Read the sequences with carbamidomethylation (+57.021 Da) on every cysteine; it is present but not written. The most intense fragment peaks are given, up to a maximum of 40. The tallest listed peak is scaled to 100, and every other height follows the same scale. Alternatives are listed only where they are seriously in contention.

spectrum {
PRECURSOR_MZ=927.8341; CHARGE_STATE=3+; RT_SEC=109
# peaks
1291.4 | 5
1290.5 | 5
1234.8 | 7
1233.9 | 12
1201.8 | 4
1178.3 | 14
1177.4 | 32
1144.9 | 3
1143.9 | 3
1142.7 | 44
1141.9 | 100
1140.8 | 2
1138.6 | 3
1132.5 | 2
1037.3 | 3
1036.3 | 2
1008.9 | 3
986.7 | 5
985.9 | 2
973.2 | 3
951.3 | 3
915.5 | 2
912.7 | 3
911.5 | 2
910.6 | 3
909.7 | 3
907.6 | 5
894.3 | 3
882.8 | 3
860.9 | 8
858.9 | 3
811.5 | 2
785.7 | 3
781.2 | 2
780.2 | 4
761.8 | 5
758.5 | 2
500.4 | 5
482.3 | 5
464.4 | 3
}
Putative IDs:
- TTLLAPLTALTQWAADRPALQTLCR (0.45)
- TTLLAPLTALTQWAADRPALQTICR (0.45)
Peak assignments (first sequence): 482.3 b5-H2O, 500.4 b5, 811.5 b8, 860.9 y23^3, 912.7 b17^2, 985.9 y17^2, 1141.9 y20^2, 1177.4 y21^2, 1233.9 y22^2, 1290.5 y23^2

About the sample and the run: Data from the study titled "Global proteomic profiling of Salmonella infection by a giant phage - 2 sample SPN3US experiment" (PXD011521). The peptides result from digestion with trypsin. Instrument for these spectra: LTQ Orbitrap Velos. MS2 resolution: low (0.5 m/z tolerance).